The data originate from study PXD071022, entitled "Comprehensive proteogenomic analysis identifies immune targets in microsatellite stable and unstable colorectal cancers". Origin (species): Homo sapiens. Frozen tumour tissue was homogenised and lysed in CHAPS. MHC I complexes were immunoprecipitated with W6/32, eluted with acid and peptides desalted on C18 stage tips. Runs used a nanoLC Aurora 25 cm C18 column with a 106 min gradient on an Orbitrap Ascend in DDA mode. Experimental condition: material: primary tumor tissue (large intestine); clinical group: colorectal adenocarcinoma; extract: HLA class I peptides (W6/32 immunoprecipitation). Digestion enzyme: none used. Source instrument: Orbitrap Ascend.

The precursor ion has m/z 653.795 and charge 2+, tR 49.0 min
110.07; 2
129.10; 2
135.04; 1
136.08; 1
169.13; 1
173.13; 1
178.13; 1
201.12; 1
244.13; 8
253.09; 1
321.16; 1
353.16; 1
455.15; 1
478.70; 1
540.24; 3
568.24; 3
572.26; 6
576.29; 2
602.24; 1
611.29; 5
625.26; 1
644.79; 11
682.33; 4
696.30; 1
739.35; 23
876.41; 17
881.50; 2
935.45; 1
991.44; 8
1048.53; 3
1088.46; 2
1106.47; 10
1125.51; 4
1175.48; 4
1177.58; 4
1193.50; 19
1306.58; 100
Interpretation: LSDDHGASWRY (prob. 99%)
Modified residues: none
Formula: C57H79N17O19
Explained intensity: 86%
Bond coverage: 8 of 10
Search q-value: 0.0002
Source protein: Sialidase-1 (NEU1, Q99519)
Species: Homo sapiens
Neutral mass: 1305.575 Da
Stretches of unproven order: S8-R10
Peaks accounted for:
110.07; 2 imm. H
129.10; 2 none
135.04; 1 none
136.08; 1 imm. Y
169.13; 1 none
173.13; 1 a2
178.13; 1 none
201.12; 1 b2
244.13; 8 none
253.09; 1 internal DH
321.16; 1 y2-NH3
353.16; 1 internal HGAS
455.15; 1 internal SDDH
478.70; 1 none
540.24; 3 a5
568.24; 3 b5
572.26; 6 none
576.29; 2 none
602.24; 1 none
611.29; 5 y4
625.26; 1 b6
644.79; 11 precursor-H2O 2+
682.33; 4 y5
696.30; 1 b7
739.35; 23 y6
876.41; 17 y7
881.50; 2 none
935.45; 1 none
991.44; 8 y8
1048.53; 3 none
1088.46; 2 y9-H2O
1106.47; 10 y9
1125.51; 4 b10
1175.48; 4 y10-H2O
1177.58; 4 none
1193.50; 19 y10
1306.58; 100 precursor